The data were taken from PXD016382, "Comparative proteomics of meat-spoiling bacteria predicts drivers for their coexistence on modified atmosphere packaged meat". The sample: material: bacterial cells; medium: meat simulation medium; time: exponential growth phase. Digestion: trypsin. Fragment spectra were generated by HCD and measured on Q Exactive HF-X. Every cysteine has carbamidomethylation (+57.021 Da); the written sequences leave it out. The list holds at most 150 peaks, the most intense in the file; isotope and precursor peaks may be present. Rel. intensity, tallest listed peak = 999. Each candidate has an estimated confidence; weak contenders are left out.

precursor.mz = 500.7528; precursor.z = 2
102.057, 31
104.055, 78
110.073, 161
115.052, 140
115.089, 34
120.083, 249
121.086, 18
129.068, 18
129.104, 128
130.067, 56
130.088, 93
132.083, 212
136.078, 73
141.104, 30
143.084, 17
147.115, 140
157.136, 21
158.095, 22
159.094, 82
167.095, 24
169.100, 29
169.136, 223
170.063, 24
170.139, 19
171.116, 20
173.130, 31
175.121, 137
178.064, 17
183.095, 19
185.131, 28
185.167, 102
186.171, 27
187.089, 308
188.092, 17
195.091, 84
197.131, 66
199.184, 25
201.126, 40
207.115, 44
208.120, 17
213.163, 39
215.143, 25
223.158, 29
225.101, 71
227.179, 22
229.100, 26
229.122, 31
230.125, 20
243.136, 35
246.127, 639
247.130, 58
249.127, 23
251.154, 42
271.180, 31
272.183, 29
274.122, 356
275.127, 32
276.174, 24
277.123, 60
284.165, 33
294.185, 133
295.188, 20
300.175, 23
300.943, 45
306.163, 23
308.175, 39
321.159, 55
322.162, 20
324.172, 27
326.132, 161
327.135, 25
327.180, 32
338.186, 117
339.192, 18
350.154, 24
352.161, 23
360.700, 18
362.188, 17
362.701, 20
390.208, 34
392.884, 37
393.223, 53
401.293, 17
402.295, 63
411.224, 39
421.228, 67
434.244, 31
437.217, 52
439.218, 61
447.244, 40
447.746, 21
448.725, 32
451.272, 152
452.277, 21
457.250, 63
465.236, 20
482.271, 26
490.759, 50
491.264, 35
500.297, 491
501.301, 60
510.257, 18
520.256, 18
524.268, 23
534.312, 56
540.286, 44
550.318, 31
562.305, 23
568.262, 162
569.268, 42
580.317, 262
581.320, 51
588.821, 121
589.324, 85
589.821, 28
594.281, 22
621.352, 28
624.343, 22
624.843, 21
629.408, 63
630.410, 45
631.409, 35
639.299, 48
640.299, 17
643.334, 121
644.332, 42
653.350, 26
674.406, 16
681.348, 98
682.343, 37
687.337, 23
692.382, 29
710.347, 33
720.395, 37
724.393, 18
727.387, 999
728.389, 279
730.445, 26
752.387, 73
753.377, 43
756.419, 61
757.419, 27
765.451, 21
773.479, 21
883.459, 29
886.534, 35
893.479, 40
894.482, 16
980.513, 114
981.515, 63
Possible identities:
1) SWFELYR (confidence 0.99)
Mods: none | Monoisotopic mass: 999.4814 Da | Mass error: +9.6 ppm | Backbone bonds with an ion: 5 of 6 | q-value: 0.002 | Taxon: Carnobacterium divergens
Labelled peaks: 175.121 = y1 | 338.186 = y2 | 451.272 = y3 | 580.317 = y4 | 727.387 = y5 | 274.122 = b2 | 158.095 = y1-NH3 | 321.159 = y2-NH3 | 434.244 = y3-NH3 | 562.305 = y4-H2O | 448.725 = y6-NH3 2+ | 246.127 = a2 | 390.208 = int FEL | 102.057 = immonium E | 120.083 = immonium F | 136.078 = immonium Y | 159.094 = immonium W | 121.086 = immonium F iso1 | 247.130 = a2 iso1 | 275.127 = b2 iso1 | 322.162 = y2-NH3 iso1 | 339.192 = y2 iso1 | 452.277 = y3 iso1 | 581.320 = y4 iso1 | 728.389 = y5 iso1
Further peaks fit a co-eluting peptide: MGHIELAAPVSHIWYFK/4 at m/z 500.52, with 147.115 = y1 | 294.185 = y2 | 326.132 = b3 | 439.218 = b4 | 457.250 = y3 | 568.262 = b5 | 643.334 = y4 | 681.348 = b6 | 752.387 = b7 | 756.419 = y5 | 893.479 = y6 | 980.513 = y7